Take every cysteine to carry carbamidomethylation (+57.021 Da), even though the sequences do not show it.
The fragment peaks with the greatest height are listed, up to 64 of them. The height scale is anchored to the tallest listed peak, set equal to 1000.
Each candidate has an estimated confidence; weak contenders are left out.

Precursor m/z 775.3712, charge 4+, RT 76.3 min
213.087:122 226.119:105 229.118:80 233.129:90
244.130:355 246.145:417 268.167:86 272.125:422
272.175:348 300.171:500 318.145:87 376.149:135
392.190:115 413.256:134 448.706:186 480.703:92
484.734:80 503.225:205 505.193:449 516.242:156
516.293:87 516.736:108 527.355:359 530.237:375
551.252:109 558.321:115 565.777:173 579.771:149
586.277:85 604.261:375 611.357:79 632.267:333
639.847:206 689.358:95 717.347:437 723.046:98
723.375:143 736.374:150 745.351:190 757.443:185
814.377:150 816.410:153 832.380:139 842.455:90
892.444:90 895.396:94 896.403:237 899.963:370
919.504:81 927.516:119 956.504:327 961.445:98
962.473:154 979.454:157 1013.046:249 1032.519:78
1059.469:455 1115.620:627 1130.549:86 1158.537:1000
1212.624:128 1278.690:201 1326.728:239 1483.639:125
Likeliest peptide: VQQSHGVCYVPYGGQELSFPDYEVLVQ
P(correct): 90%
Modifications: only the fixed ones; Molecular formula: C140H204N34O44S; Intensity explained: 38%; Bonds covered: 6 of 26; Source protein: Farnesoic acid O-methyl transferase domain-containing protein (PSYICH_LOCUS7491, A0A9P0CVC4); Position in protein: 281-307; Protein's organism: Psylliodes chrysocephalus
Peak identities:
213.087:122(?) 226.119:105(?) 229.118:80(y2-17) 233.129:90(?)
244.130:355(?) 246.145:417(y2) 268.167:86(?) 272.125:422(?)
272.175:348(?) 300.171:500(?) 318.145:87(PYG internal) 376.149:135(PDY internal)
392.190:115(?) 413.256:134(?) 448.706:186(b8^2+) 480.703:92(?)
484.734:80(?) 503.225:205(PYGGQ internal) 505.193:449(PDYE internal) 516.242:156(?)
516.293:87(?) 516.736:108(?) 527.355:359(?) 530.237:375(b9^2+)
551.252:109(?) 558.321:115(?) 565.777:173(?) 579.771:149(b10^2+)
586.277:85(?) 604.261:375(PDYEV internal) 611.357:79(?) 632.267:333(PYGGQE internal)
639.847:206(?) 689.358:95(?) 717.347:437(PDYEVL internal) 723.046:98(?)
723.375:143(?) 736.374:150(b7) 745.351:190(?) 757.443:185(?)
814.377:150(?) 816.410:153(?) 832.380:139(?) 842.455:90(?)
892.444:90(?) 895.396:94(b16^2+) 896.403:237(b8) 899.963:370(?)
919.504:81(?) 927.516:119(?) 956.504:327(?) 961.445:98(?)
962.473:154(?) 979.454:157(?) 1013.046:249(?) 1032.519:78(?)
1059.469:455(b9) 1115.620:627(?) 1130.549:86(?) 1158.537:1000(b10)
1212.624:128(?) 1278.690:201(?) 1326.728:239(?) 1483.639:125(?)

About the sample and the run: Material from Psylliodes chrysocephalus was analysed. Conditions of this sample: material: whole body, adult females (pool of 4). The proteins were cleaved with trypsin. Peptides were fragmented with HCD and the spectra were recorded on Q Exactive.